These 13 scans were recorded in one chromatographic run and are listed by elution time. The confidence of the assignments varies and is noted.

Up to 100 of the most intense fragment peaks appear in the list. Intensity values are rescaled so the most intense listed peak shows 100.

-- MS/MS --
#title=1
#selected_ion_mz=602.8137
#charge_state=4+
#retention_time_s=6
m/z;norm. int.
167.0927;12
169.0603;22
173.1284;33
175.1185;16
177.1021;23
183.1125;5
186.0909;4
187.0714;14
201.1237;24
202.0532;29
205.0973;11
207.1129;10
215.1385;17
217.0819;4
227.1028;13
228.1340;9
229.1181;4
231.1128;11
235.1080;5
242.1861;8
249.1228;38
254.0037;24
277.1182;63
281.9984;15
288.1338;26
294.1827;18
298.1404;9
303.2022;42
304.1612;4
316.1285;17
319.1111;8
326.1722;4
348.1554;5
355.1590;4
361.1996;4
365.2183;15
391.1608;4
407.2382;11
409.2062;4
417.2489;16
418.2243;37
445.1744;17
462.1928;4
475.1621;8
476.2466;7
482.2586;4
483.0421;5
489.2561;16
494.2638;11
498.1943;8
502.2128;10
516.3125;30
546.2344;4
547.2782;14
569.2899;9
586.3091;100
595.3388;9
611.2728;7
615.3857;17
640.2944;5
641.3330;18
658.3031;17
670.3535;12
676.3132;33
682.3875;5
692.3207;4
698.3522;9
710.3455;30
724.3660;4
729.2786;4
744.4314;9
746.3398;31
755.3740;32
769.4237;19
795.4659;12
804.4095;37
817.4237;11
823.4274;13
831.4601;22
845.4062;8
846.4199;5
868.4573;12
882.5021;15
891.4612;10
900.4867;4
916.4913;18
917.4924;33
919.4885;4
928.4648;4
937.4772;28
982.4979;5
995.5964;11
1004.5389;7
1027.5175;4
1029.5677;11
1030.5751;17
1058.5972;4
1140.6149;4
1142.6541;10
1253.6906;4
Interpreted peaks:
303.2022 y3
418.2243 y4
804.4095 y7
676.3132 y6
917.4924 y8
169.0603 b2-H2O
316.1285 b3-H2O
445.1744 b4-H2O
658.3031 y6-H2O
1030.5751 y9
187.0714 b2
502.2128 int. KEEN(+0.98)
640.2944 b11 2+
326.1722 int. PEV
Best hit: EGFEFSISRPEVIIKEEN(+0.98)GVK
How sure: fairly high, 90%
Theoretical neutral mass: 2407.2271 Da | Share of listed intensity explained: 21%

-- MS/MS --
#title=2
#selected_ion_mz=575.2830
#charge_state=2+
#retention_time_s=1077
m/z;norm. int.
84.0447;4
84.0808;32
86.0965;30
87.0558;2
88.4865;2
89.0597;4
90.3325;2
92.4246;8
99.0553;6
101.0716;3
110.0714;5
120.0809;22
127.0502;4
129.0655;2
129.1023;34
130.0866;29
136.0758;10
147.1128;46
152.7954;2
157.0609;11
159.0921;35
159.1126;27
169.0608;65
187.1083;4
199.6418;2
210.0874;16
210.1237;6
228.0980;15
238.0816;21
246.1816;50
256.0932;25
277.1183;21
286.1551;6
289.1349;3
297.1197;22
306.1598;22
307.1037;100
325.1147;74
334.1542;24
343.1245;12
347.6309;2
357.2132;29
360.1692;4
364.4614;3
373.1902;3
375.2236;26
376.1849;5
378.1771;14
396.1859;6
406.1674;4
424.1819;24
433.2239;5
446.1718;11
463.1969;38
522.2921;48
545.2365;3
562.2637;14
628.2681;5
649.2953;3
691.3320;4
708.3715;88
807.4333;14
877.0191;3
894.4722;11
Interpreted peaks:
708.3715 y5
325.1147 b4-H2O
169.0608 b2
246.1816 y2
522.2921 y4
147.1128 y1
463.1969 int. WFE
159.0921 imm. W
129.1023 y1-H2O
84.0808 imm. K-NH3
130.0866 y1-NH3
357.2132 y3-H2O
159.1126 int. SV-CO
375.2236 y3
256.0932 b3
424.1819 b5-H2O
334.1542 int. WF
120.0809 imm. F
306.1598 int. WF-CO
277.1183 int. FE
238.0816 b3-H2O
228.0980 a3
562.2637 int. VWFE
807.4333 y6
343.1245 b4
894.4722 y7
286.1551 int. VW
433.2239 int. VWF
628.2681 b6
376.1849 int. FEV
84.0447 imm. E-H2O
187.1083 int. SV
373.1902 int. SVW
Best hit: AN(-17.03)SSVWFEVK
How sure: medium, 75%
Other contenders: none of these (very low, 25%)

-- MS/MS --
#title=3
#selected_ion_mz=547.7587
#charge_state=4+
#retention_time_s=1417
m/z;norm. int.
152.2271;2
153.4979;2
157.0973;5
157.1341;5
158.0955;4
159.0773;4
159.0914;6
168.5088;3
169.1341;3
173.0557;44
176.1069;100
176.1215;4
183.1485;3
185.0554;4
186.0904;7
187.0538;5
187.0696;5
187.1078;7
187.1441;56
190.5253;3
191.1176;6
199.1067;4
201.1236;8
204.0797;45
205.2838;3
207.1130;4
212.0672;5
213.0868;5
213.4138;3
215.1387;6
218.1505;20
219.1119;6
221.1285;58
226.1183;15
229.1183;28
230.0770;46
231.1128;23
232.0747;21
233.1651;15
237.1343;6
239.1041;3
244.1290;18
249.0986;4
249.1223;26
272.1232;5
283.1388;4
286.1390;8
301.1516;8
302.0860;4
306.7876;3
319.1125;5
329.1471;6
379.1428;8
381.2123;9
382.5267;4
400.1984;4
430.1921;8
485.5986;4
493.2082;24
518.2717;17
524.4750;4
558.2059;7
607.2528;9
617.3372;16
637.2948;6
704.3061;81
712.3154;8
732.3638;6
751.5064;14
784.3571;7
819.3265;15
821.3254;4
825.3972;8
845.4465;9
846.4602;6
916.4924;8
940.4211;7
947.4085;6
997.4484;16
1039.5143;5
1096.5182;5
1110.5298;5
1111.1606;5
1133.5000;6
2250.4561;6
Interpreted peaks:
230.0770 b3
173.0557 b2
218.1505 y2
518.2717 y4
617.3372 y5
845.4465 y7
381.2123 y3
916.4924 y8
201.1236 y2-NH3
301.1516 a4
329.1471 b4
732.3638 y6
212.0672 b3-H2O
Best hit: N(+0.98)GGVC(+57.02)AFIDAEHALDVHYAK
How sure: high, 98%
Theoretical neutral mass: 2187.0055 Da | Share of listed intensity explained: 19%

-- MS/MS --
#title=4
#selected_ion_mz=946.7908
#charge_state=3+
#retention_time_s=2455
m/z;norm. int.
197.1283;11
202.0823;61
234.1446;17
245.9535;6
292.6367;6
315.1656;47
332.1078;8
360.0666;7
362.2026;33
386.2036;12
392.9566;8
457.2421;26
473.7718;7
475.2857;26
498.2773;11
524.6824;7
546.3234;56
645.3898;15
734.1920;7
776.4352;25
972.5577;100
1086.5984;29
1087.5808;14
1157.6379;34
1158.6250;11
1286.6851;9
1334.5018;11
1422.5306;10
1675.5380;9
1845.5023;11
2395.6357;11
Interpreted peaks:
202.0823 b2
546.3234 y6
315.1656 b3
362.2026 y4
457.2421 b5
475.2857 y5
234.1446 y2
645.3898 y7
386.2036 b4
197.1283 int. PV
332.1078 int. SED
Best hit: SNIAASTGSAC(+57.02)ASEDLEANPVM(+15.99)VAIGASK via the M+1 peak
How sure: medium, 80%
Other contenders: SNIAASTGSAC(+57.02)ASEDLEANP(+15.99)VMVAIGASK via the M+1 peak (very low, 10%)
These differ only in where the modification sits.

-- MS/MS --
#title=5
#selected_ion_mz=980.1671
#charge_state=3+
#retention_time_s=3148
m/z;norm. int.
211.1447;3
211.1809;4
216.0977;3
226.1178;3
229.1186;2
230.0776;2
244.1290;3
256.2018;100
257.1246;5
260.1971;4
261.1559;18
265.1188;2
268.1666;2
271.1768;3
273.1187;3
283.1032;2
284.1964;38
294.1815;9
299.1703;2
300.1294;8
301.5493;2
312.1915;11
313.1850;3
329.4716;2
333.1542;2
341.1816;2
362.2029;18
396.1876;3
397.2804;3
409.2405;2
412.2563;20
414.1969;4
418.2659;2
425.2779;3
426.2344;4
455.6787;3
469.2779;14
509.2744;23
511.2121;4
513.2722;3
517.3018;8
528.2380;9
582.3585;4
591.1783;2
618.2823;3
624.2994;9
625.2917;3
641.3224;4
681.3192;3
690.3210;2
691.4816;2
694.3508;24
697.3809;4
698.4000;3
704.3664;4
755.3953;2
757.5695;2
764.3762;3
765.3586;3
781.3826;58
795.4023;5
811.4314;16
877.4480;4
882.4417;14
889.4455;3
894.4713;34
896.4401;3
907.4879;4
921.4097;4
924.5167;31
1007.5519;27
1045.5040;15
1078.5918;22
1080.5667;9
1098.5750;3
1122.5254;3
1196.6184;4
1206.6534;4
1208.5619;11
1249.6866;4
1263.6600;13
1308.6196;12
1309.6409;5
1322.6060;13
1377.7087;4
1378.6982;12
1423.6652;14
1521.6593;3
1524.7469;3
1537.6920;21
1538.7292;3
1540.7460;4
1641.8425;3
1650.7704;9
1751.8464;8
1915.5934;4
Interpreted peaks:
256.2018 a2
781.3826 y7
284.1964 b2
894.4713 y8
924.5167 b8
1007.5519 y9
694.3508 y6
509.2744 y4
1078.5918 y10
412.2563 b3
261.1559 y2
362.2029 y3
811.4314 b7
469.2779 b4
1263.6600 y12
300.1294 int. NGQ
257.1246 int. GQA
697.3809 b6
1196.6184 b11
907.4879 b8-NH3
1377.7087 y13
414.1969 int. QGLD
877.4480 y8-NH3
582.3585 b5
1206.6534 y11
1641.8425 y15
244.1290 y2-NH3
273.1187 int. GNT
216.0977 int. NT
313.1850 int. QAL
299.1703 int. IQG
333.1542 int. GQF
230.0776 int. DN
229.1186 int. LD
265.1188 int. TY
Best hit: (+57.02)-LIQGLDNIGNTTTYNGQALLSGQFTNK
How sure: medium, 75%
Other contenders: none of these (very low, 25%)

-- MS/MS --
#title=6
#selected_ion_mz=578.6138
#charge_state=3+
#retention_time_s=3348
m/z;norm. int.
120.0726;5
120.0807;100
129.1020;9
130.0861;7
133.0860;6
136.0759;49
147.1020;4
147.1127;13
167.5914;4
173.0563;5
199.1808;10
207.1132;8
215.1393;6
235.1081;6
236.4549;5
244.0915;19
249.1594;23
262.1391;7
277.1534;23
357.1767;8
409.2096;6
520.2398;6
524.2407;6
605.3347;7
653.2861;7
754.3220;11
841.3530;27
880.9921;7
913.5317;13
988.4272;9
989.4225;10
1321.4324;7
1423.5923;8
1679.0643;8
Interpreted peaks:
120.0807 imm. F
136.0759 imm. Y
841.3530 y7
249.1594 a2
277.1534 b2
244.0915 int. N(+0.98)GA
147.1127 y1
754.3220 y6
989.4225 y8 13C
129.1020 y1-H2O
988.4272 y8
357.1767 int. LN(+0.98)GA
207.1132 int. FS-CO
653.2861 y5
262.1391 y2
130.0861 y1-NH3
524.2407 y4
409.2096 y3
235.1081 int. FS
173.0563 int. N(+0.98)G
Best hit: LYLN(+0.98)GAIFSTEDFDK
How sure: fairly high, 90%
Theoretical neutral mass: 1732.8196 Da | Share of listed intensity explained: 79%

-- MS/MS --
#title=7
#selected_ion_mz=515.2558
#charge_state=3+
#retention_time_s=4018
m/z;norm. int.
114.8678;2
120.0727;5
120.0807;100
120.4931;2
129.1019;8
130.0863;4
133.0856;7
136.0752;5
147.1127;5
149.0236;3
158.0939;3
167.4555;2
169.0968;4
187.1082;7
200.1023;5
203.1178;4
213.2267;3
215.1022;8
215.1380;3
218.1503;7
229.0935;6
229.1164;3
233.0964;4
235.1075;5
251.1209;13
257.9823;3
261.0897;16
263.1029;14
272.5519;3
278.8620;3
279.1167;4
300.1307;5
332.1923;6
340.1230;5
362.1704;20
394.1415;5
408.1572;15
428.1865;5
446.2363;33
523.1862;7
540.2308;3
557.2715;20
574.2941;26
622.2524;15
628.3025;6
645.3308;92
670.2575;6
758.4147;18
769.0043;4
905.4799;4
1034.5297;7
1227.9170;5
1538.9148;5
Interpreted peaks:
120.0807 imm. F
645.3308 y6
446.2363 y4
574.2941 y5
557.2715 y5-NH3
758.4147 y7
261.0897 int. ME
408.1572 int. FME
263.1029 int. DF
251.1209 int. FM-CO
129.1019 y1-H2O
218.1503 y2
1034.5297 y9
523.1862 int. DFME
229.0935 int. NN
332.1923 y3
628.3025 y6-NH3
235.1075 int. DF-CO
428.1865 int. AQNN
394.1415 int. DFM
200.1023 int. AQ
147.1127 y1
300.1307 int. NNA
130.0863 y1-NH3
279.1167 int. FM
905.4799 y8
233.0964 int. ME-CO
229.1164 b2
Best hit: IDFMEFLAQNNAK via the M+3 peak
How sure: high, 99%
Theoretical neutral mass: 1539.7392 Da | Share of listed intensity explained: 77%

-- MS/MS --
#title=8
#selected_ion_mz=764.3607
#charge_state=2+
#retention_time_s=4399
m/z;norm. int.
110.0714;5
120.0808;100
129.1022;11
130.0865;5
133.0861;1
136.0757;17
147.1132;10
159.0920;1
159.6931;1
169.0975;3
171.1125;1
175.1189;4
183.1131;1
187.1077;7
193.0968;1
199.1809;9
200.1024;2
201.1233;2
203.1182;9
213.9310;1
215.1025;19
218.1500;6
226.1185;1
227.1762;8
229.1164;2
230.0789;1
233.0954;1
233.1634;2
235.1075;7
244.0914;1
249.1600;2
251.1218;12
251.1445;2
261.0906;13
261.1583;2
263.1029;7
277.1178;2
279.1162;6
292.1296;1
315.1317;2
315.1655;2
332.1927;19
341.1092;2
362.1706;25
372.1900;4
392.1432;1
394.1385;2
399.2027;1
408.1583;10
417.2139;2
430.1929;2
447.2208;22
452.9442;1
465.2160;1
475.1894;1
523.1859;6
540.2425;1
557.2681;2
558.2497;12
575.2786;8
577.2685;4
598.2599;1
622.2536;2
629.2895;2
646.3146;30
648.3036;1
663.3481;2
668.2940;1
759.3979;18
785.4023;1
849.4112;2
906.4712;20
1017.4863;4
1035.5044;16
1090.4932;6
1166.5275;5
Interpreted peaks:
120.0808 imm. F
646.3146 y6
362.1706 b3
447.2208 y4
906.4712 y8
332.1927 y3
215.1025 b2
759.3979 y7
1035.5044 y9
261.0906 int. ME
558.2497 y5-NH3
251.1218 int. FM-CO
129.1022 y1-H2O
408.1583 int. FME
147.1132 y1
575.2786 y5
235.1075 int. DF-CO
263.1029 int. DF
187.1077 a2
218.1500 y2
523.1859 int. DFME
279.1162 int. FM
130.0865 y1-NH3
315.1655 y3-NH3
201.1233 y2-NH3
430.1929 y4-NH3
261.1583 int. FL
277.1178 int. EF
233.1634 int. FL-CO
622.2536 b5
315.1317 int. AQN(+0.98)
200.1024 int. AQ
629.2895 y6-NH3
233.0954 int. ME-CO
230.0789 int. N(+0.98)N
648.3036 y11-H2O 2+
244.0914 int. QN(+0.98)
Best hit: VDFMEFLAQN(+0.98)NAK
How sure: fairly high, 95%
Other contenders: VDFMEFLAQNN(+0.98)AK (very low, 5%)
These differ only in where the modification sits.
Theoretical neutral mass: 1526.7075 Da | Share of listed intensity explained: 78%

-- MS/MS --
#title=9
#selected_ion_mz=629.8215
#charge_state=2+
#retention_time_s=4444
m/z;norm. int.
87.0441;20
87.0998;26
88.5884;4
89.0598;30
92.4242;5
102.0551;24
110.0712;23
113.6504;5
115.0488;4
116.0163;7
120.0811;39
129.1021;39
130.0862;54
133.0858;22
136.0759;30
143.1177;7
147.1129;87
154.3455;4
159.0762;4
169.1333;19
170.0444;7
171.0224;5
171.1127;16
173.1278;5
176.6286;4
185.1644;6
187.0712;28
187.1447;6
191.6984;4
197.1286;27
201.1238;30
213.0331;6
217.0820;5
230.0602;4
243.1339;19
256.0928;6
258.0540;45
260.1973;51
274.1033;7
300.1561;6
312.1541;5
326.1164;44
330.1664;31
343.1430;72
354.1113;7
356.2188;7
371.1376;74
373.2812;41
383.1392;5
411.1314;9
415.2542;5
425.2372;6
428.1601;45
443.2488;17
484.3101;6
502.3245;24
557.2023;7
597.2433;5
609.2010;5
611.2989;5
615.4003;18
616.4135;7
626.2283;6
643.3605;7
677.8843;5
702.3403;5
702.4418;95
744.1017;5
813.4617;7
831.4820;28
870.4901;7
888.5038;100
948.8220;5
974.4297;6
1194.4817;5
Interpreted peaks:
888.5038 y8
702.4418 y6
147.1129 y1
371.1376 b3
343.1430 a3
130.0862 y1-NH3
260.1973 y2
428.1601 b4
258.0540 b2
373.2812 y3
129.1021 y1-H2O
330.1664 int. ESL
201.1238 int. SL
187.0712 int. GE
831.4820 y7
502.3245 y4
102.0551 imm. E
243.1339 int. LE
443.2488 int. SLEL
171.1127 int. LG
411.1314 b4-NH3
143.1177 int. LG-CO
274.1033 int. GES
870.4901 y8-H2O
354.1113 b3-NH3
557.2023 b5
356.2188 int. LEL
300.1561 int. LGE
626.2283 b6-H2O
256.0928 int. GES-H2O
484.3101 y4-H2O
312.1541 int. ESL-H2O
173.1278 int. SL-CO
217.0820 int. ES
230.0602 a2
159.0762 int. GE-CO
Best hit: C(+57.02)N(-17.03)LGESLELLK
How sure: medium, 75%
Other contenders: none of these (very low, 25%)

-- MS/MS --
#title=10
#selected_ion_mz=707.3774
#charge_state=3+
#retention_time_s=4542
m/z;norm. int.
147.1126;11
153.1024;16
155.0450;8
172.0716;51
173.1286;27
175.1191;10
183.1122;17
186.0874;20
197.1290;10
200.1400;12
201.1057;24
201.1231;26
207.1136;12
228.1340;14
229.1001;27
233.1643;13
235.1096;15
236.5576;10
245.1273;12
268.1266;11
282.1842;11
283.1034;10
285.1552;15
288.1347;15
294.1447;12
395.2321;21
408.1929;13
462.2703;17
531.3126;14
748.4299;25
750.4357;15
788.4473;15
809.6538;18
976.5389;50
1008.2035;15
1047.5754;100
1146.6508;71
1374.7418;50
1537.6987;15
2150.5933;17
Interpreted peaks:
1047.5754 y9
1146.6508 y10
1374.7418 y12
976.5389 y8
173.1286 int. SI-CO
229.1001 int. PM
201.1231 int. SI
748.4299 y6
201.1057 int. PM-CO
186.0874 int. GQ
183.1122 int. SI-H2O
462.2703 y4
285.1552 b4
235.1096 int. SF
228.1340 b3
200.1400 a3
207.1136 int. SF-CO
245.1273 y2-NH3
175.1191 y1
Best hit: GGIGQVSFPMVADITK(+57.02)SISR
How sure: low, 40%
Other contenders: none of these (low, 60%)

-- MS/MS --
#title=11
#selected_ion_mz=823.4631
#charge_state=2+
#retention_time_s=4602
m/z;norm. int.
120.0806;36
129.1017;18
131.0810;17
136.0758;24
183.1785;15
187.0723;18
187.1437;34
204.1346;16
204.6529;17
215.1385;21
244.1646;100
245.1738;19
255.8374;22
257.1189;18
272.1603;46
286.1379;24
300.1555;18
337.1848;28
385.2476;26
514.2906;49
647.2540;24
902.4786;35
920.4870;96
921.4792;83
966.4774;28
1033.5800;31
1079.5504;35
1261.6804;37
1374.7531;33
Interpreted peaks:
244.1646 a2
920.4870 y8
514.2906 b4
272.1603 b2
1261.6804 y11
120.0806 imm. F
902.4786 y8-H2O
187.1437 int. IT-CO
1374.7531 y12
1033.5800 y9
385.2476 b3
215.1385 int. IT
131.0810 a1
Best hit: (+57.02)-TLLEVLPESFAITR
How sure: very low, 35%
Other contenders: none of these (medium, 65%)

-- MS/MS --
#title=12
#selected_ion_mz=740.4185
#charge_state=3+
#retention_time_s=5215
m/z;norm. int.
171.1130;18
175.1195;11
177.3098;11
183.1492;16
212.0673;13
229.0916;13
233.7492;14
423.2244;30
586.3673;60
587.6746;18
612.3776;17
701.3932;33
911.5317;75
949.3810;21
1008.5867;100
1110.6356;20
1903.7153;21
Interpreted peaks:
1008.5867 y9
911.5317 y8
586.3673 y5
701.3932 y6
423.2244 int. PPLN(+0.98)
171.1130 int. GI
175.1195 y1
Best hit: AGITAVENALGITPPLN(+0.98)AQLVR
How sure: fairly high, 90%
Theoretical neutral mass: 2218.2321 Da | Share of listed intensity explained: 67%

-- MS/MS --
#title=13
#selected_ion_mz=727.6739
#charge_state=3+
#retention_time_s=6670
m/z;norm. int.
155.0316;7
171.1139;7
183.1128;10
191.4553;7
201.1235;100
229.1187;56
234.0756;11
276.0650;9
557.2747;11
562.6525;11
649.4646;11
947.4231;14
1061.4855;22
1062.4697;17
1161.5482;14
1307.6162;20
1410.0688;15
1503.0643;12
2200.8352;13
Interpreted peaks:
201.1235 a2
229.1187 b2
1061.4855 y9
1307.6162 y11
947.4231 y8
557.2747 y4
276.0650 int. C(+57.02)D
Best hit: DLASLC(+57.02)DVFVNDAFGTSH(+57.02)R
How sure: very low, 25%
Other contenders: DLASLC(+57.02)DVFVND(+57.02)AFGTSHR (very low, 10%); none of these (medium, 65%)
These differ only in where the modification sits.

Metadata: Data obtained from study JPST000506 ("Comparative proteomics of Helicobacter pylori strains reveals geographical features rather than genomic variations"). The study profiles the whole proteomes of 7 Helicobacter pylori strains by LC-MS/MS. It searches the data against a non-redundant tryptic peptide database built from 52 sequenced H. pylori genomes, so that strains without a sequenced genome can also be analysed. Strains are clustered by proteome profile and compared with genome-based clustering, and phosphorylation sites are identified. Sample conditions: organism: Helicobacter pylori. The enzyme used for digestion was trypsin.